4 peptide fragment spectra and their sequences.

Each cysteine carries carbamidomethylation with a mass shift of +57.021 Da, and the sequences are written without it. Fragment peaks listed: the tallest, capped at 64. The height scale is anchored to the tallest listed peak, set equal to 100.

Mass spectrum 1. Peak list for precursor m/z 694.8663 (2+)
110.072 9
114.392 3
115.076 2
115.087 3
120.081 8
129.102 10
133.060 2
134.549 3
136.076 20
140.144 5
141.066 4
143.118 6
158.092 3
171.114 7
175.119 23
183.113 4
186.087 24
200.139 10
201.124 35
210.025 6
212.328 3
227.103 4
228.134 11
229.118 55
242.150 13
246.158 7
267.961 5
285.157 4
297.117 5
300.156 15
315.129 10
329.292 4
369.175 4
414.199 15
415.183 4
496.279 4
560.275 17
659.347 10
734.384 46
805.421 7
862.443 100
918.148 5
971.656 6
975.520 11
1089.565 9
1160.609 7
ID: VEANIGAPQ[+0.9840]VAYR, highly likely
Molecular formula: C61H97N17O20
Matched intensity: 79%
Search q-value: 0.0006
Neutral mass: 1387.718 Da
Assigned peaks:
110.072 9 unassigned
114.392 3 unassigned
115.076 2 unassigned
115.087 3 unassigned
120.081 8 unassigned
129.102 10 unassigned
133.060 2 unassigned
134.549 3 unassigned
136.076 20 Y immonium
140.144 5 unassigned
141.066 4 unassigned
143.118 6 internal-IG-CO
158.092 3 y1-NH3
171.114 7 internal-IG
175.119 23 y1
183.113 4 unassigned
186.087 24 internal-AN
200.139 10 internal-NI-CO
201.124 35 a2
210.025 6 unassigned
212.328 3 unassigned
227.103 4 internal-PQ[+0.9840]
228.134 11 internal-NI
229.118 55 b2
242.150 13 internal-IGA
246.158 7 unassigned
267.961 5 unassigned
285.157 4 internal-NIG
297.117 5 unassigned
300.156 15 b3
315.129 10 internal-EAN
329.292 4 unassigned
369.175 4 unassigned
414.199 15 b4
415.183 4 unassigned
496.279 4 unassigned
560.275 17 internal-PQ[+0.9840]VAY
659.347 10 unassigned
734.384 46 y6
805.421 7 y7
862.443 100 y8
918.148 5 unassigned
971.656 6 unassigned
975.520 11 y9
1089.565 9 y10
1160.609 7 y11

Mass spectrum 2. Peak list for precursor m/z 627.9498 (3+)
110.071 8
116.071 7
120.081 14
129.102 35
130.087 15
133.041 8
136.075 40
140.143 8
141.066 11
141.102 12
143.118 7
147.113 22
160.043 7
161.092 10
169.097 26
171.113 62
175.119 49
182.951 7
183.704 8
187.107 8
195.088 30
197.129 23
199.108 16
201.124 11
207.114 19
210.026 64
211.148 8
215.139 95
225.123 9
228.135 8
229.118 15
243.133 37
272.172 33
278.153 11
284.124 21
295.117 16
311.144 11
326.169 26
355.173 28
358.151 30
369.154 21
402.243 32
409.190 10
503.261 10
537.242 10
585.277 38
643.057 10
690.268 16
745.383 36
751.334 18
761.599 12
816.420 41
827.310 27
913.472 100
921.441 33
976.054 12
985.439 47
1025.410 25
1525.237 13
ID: GHYLNVTAPTCEEMMK isolated at M+1, almost certain
Molecular formula: C79H125N21O26S3
Matched intensity: 21%
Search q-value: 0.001
Neutral mass: 1880.828 Da (M+1 peak)
Assigned peaks:
110.071 8 H immonium
116.071 7 unassigned
120.081 14 unassigned
129.102 35 y1-H2O
130.087 15 y1-NH3
133.041 8 C(cam) immonium
136.075 40 Y immonium
140.143 8 unassigned
141.066 11 unassigned
141.102 12 unassigned
143.118 7 unassigned
147.113 22 y1
160.043 7 unassigned
161.092 10 unassigned
169.097 26 unassigned
171.113 62 unassigned
175.119 49 unassigned
182.951 7 unassigned
183.704 8 unassigned
187.107 8 unassigned
195.088 30 b2
197.129 23 unassigned
199.108 16 unassigned
201.124 11 unassigned
207.114 19 unassigned
210.026 64 unassigned
211.148 8 unassigned
215.139 95 unassigned
225.123 9 unassigned
228.135 8 unassigned
229.118 15 unassigned
243.133 37 unassigned
272.172 33 unassigned
278.153 11 y2
284.124 21 unassigned
295.117 16 unassigned
311.144 11 unassigned
326.169 26 unassigned
355.173 28 unassigned
358.151 30 b3
369.154 21 unassigned
402.243 32 unassigned
409.190 10 y3
503.261 10 unassigned
537.242 10 unassigned
585.277 38 b5
643.057 10 unassigned
690.268 16 unassigned
745.383 36 unassigned
751.334 18 unassigned
761.599 12 unassigned
816.420 41 unassigned
827.310 27 y6
913.472 100 unassigned
921.441 33 unassigned
976.054 12 unassigned
985.439 47 unassigned
1025.410 25 y8
1525.237 13 unassigned

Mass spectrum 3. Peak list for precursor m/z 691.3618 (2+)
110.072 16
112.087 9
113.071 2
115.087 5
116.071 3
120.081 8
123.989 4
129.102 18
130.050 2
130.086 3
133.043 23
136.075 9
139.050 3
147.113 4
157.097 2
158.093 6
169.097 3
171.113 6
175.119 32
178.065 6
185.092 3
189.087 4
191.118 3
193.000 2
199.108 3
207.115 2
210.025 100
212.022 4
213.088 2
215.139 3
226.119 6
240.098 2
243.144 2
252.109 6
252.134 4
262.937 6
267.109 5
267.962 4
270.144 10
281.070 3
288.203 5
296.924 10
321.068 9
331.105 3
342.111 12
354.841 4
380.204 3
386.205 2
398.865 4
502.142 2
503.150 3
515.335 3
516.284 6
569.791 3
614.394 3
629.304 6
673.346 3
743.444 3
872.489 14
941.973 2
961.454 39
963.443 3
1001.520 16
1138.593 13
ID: KNHEEEVNLLR isolated at M+1, highly likely
Molecular formula: C58H97N19O20
Matched intensity: 26%
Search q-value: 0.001
Neutral mass: 1380.709 Da (M+1 peak)
Assigned peaks:
110.072 16 H immonium
112.087 9 R-NH3 immonium
113.071 2 unassigned
115.087 5 unassigned
116.071 3 unassigned
120.081 8 unassigned
123.989 4 unassigned
129.102 18 unassigned
130.050 2 unassigned
130.086 3 unassigned
133.043 23 unassigned
136.075 9 unassigned
139.050 3 unassigned
147.113 4 unassigned
157.097 2 unassigned
158.093 6 y1-NH3
169.097 3 unassigned
171.113 6 unassigned
175.119 32 y1
178.065 6 unassigned
185.092 3 unassigned
189.087 4 unassigned
191.118 3 unassigned
193.000 2 unassigned
199.108 3 unassigned
207.115 2 unassigned
210.025 100 unassigned
212.022 4 unassigned
213.088 2 unassigned
215.139 3 unassigned
226.119 6 b2-NH3
240.098 2 unassigned
243.144 2 b2
252.109 6 unassigned
252.134 4 unassigned
262.937 6 unassigned
267.109 5 unassigned
267.962 4 unassigned
270.144 10 unassigned
281.070 3 unassigned
288.203 5 y2
296.924 10 unassigned
321.068 9 unassigned
331.105 3 unassigned
342.111 12 unassigned
354.841 4 unassigned
380.204 3 b3
386.205 2 unassigned
398.865 4 unassigned
502.142 2 unassigned
503.150 3 unassigned
515.335 3 y4
516.284 6 unassigned
569.791 3 y9 2+
614.394 3 y5
629.304 6 unassigned
673.346 3 unassigned
743.444 3 y6
872.489 14 y7
941.973 2 unassigned
961.454 39 unassigned
963.443 3 unassigned
1001.520 16 y8
1138.593 13 y9

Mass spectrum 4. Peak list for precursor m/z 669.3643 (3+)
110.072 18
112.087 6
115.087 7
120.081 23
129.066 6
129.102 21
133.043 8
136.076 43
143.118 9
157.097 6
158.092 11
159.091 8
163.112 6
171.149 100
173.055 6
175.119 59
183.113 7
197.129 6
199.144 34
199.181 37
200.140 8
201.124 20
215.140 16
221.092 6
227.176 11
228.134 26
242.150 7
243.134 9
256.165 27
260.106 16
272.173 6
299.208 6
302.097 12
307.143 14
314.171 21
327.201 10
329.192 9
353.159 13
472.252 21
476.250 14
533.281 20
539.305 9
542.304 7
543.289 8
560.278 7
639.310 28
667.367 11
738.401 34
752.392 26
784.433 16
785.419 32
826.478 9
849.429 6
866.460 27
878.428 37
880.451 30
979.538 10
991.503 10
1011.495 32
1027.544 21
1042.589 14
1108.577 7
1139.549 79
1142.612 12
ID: RTVN[+0.9840]ALEIELQAQHNLR, highly likely
Molecular formula: C85H144N28O28
Matched intensity: 25%
Neutral mass: 2005.071 Da
Assigned peaks:
110.072 18 H immonium
112.087 6 R-NH3 immonium
115.087 7 unassigned
120.081 23 unassigned
129.066 6 unassigned
129.102 21 unassigned
133.043 8 unassigned
136.076 43 unassigned
143.118 9 unassigned
157.097 6 unassigned
158.092 11 y1-NH3
159.091 8 unassigned
163.112 6 unassigned
171.149 100 unassigned
173.055 6 unassigned
175.119 59 y1
183.113 7 unassigned
197.129 6 unassigned
199.144 34 unassigned
199.181 37 unassigned
200.140 8 unassigned
201.124 20 unassigned
215.140 16 unassigned
221.092 6 unassigned
227.176 11 unassigned
228.134 26 unassigned
242.150 7 unassigned
243.134 9 unassigned
256.165 27 unassigned
260.106 16 unassigned
272.173 6 unassigned
299.208 6 unassigned
302.097 12 unassigned
307.143 14 unassigned
314.171 21 internal-ALE
327.201 10 unassigned
329.192 9 unassigned
353.159 13 unassigned
472.252 21 b4
476.250 14 unassigned
533.281 20 unassigned
539.305 9 y4
542.304 7 unassigned
543.289 8 b5
560.278 7 unassigned
639.310 28 unassigned
667.367 11 y5
738.401 34 y6
752.392 26 unassigned
784.433 16 unassigned
785.419 32 b7
826.478 9 unassigned
849.429 6 y7-NH3
866.460 27 y7
878.428 37 unassigned
880.451 30 unassigned
979.538 10 y8
991.503 10 unassigned
1011.495 32 unassigned
1027.544 21 b9
1042.589 14 unassigned
1108.577 7 y9
1139.549 79 unassigned
1142.612 12 unassigned

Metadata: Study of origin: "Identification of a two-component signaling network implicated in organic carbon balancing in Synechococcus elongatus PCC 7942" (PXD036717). This one is from Synechococcus elongatus PCC 7942 = FACHB-805. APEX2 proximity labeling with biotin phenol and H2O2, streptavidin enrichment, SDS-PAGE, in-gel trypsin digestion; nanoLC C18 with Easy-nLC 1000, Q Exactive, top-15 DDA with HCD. Proteolytic enzyme: trypsin. Spectra from Q Exactive. Note that fragments of known charge are reported as if singly charged.